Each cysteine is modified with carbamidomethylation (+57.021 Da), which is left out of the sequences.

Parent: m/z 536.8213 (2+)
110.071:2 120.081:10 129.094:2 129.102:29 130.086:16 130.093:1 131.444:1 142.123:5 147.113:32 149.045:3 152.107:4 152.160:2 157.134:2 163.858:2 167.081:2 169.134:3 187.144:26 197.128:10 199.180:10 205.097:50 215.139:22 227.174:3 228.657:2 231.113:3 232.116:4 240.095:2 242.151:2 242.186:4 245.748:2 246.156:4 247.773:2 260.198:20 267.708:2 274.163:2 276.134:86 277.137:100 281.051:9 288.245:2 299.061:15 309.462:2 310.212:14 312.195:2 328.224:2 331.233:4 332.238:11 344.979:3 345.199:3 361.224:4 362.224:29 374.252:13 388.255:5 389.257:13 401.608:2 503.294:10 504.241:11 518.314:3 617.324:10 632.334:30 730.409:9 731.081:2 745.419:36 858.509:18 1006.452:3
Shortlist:
#1 LTIIEEARK (prob. 99%)
Mods: none | Chemical formula: C47H85N13O15 | Intensity explained: 35% | Backbone bonds with an ion: 6 of 8 | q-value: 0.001 | Residues whose order the peaks leave open: L1-T2, A7-R8
Interpreted peaks: 129.102 (y1-18); 130.086 (y1-17); 147.113 (y1); 187.144 (a2); 197.128 (b2-18); 215.139 (b2); 310.212 (b3-18); 328.224 (b3); 374.252 (y3); 503.294 (y4); 632.334 (y5); 745.419 (y6); 858.509 (y7)

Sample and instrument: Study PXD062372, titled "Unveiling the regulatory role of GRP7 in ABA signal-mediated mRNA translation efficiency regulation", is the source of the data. The biological source of the sample is Arabidopsis thaliana. The peptides result from digestion with trypsin. Fragmentation | HCD.